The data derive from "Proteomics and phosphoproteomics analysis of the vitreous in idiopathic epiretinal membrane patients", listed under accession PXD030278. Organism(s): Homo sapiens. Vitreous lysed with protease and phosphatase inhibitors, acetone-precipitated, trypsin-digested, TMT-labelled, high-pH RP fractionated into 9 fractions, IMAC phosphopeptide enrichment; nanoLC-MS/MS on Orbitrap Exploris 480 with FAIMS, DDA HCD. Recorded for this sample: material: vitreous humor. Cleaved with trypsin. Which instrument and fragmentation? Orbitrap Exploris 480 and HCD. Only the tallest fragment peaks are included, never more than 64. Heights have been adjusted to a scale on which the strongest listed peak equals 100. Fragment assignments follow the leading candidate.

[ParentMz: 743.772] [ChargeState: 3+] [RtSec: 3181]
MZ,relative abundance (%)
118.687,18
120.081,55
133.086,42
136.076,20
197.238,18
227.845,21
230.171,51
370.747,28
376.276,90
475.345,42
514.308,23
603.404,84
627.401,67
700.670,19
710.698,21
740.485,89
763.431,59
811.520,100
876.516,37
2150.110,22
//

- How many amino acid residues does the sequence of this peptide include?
  17 residues.

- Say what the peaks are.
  {"y1": 376.28, "y2": 475.35, "y4": 603.40, "y5": 763.43, "y6": 876.52, "b4": 627.40, "b5": 740.49, "b6": 811.52, "tag ion": 230.17}

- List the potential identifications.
    [TMT6plex]-AVNLIAIDSQVLC[Carbamidomethyl]GAVK[TMT6plex] (very high, 99%)